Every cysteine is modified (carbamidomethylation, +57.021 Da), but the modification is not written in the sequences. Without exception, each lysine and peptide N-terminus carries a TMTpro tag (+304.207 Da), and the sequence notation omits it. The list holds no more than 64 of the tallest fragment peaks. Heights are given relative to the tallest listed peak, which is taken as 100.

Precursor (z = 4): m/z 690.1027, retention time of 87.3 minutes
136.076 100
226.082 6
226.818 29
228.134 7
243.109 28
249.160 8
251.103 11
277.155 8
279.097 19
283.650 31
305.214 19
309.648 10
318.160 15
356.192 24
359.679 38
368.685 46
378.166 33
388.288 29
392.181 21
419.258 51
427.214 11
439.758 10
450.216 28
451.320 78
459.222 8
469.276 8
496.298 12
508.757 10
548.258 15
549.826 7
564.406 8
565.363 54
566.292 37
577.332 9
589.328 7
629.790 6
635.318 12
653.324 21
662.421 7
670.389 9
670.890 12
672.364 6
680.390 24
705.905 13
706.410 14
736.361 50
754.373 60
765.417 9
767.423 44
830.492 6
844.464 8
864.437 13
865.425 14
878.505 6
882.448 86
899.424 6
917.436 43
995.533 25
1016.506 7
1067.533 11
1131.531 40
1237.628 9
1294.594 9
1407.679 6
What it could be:
#1 NM[+15.9949]STYVDYIINQIDSDNK (near certain)
PTMs: oxidation on M2 | Bond coverage: 16 of 17 | Order not shown by the fragments: N11-Q12
Assigned peaks:
451.320 y1
565.363 y2
680.390 y3
767.423 y4
882.448 y5
995.533 y6
1237.628 y8
419.258 b1
566.292 b2
653.324 b3
754.373 b4
917.436 b5
1016.506 b6
1131.531 b7
1294.594 b8
1407.679 b9
864.437 y5-H2O
865.425 y5-NH3
589.328 b3-CH4SO
635.318 b3-H2O
736.361 b4-H2O
899.424 b5-H2O
1067.533 b7-CH4SO
228.134 int. IN
243.109 int. NQ
249.160 int. YI-CO
251.103 int. DY-CO
277.155 int. YI
279.097 int. DY
356.192 int. INQ
378.166 int. YVD
392.181 int. DYI
469.276 int. IINQ
136.076 immonium Y
305.214 whole tag

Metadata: Cleaved with trypsin. Data were collected on Orbitrap Fusion Lumos.